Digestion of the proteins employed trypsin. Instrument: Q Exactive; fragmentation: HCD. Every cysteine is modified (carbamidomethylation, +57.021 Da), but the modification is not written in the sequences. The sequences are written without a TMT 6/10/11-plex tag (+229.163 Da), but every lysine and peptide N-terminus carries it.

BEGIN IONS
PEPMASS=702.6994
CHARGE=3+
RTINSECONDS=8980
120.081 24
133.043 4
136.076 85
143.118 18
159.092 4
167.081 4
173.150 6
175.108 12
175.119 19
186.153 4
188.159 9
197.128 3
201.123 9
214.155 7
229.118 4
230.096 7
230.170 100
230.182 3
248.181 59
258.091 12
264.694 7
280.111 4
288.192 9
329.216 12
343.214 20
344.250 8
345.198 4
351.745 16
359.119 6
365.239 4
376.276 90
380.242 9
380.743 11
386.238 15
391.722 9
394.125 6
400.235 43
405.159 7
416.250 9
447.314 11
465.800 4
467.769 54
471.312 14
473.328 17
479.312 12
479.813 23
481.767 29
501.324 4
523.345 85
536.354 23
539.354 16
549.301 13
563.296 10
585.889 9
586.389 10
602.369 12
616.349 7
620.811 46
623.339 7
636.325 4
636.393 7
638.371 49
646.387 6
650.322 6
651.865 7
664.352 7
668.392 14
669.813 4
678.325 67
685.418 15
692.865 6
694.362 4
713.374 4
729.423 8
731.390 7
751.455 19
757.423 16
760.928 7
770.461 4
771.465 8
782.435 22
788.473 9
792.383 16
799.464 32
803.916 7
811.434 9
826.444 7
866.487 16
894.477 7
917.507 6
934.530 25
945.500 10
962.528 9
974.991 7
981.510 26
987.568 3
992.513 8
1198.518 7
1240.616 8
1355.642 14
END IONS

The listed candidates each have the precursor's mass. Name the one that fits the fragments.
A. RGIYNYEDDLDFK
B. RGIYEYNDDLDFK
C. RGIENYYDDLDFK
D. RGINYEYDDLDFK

Answer: C

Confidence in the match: 0.99
Peak annotations: 120.08 is imm F | 136.08 is imm Y | 201.12 is int. DL-CO | 229.12 is int. DL | 230.17 is tag ion | 343.21 is b4 2+ | 376.28 is y1 | 391.72 is b5-NH3 2+ | 394.13 is int. YDD | 400.24 is b5 2+ | 481.77 is b6 2+ | 523.35 is y2 | 539.35 is b3-NH3 | 563.30 is b7 2+ | 620.81 is b8 2+ | 638.37 is y3 | 668.39 is b4-NH3 | 669.81 is b9-NH3 2+ | 678.33 is b9 2+ | 685.42 is b4 | 751.46 is y4 | 771.47 is a5 | 782.44 is b5-NH3 | 792.38 is b11 2+ | 799.46 is b5 | 866.49 is y5 | 934.53 is a6 | 945.50 is b6-NH3 | 962.53 is b6 | 981.51 is y6 | 1240.62 is b8 | 1355.64 is b9